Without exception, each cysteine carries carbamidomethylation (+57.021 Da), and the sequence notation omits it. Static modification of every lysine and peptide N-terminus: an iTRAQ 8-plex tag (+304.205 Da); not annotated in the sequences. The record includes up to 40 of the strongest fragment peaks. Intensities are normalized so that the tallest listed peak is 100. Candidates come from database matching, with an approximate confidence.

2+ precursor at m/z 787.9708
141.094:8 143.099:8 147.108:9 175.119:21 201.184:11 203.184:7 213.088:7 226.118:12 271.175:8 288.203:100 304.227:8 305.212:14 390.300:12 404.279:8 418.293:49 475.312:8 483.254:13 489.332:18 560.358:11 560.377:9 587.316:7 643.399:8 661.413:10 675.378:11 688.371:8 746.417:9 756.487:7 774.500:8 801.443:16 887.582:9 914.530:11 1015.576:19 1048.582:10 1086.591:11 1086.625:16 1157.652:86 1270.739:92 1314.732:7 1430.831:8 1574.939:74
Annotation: y1 +R at 175.12 | y2 +L at 288.20 | y5 +SPD at 587.32 | y6 +T at 688.37 | y7 +L at 801.44 | y8 +I at 914.53 | y9 +T at 1015.58 | y10 +A at 1086.63 | y11 +A at 1157.65 | b1 +I at 418.29 | b2 +A at 489.33 | b3 +A at 560.38 | b4 +T at 661.41 | b5 +I at 774.50 | b6 +L at 887.58 | y2-NH3 at 271.18 | y4-NH3 at 483.25 | b4-H2O at 643.40 | b5-H2O at 756.49 | a1 at 390.30 | parent at 1574.94 | internal PD at 213.09 | whole tag at 305.21
Likeliest peptide: IAATILTSPDLR
How sure: 99%
Explained intensity: 69% | Bond coverage: 9 of 11 | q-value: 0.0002 | Source protein: Aspartate aminotransferase, mitochondrial (Got2, P05202) | Protein positions: 326-337 | Protein's organism: Mus musculus | Observed mass: 1573.927 Da

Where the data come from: The analysed material came from Mus musculus. Proteins were cut into peptides with trypsin. The mass spectrometer used for acquisition was TripleTOF 5600.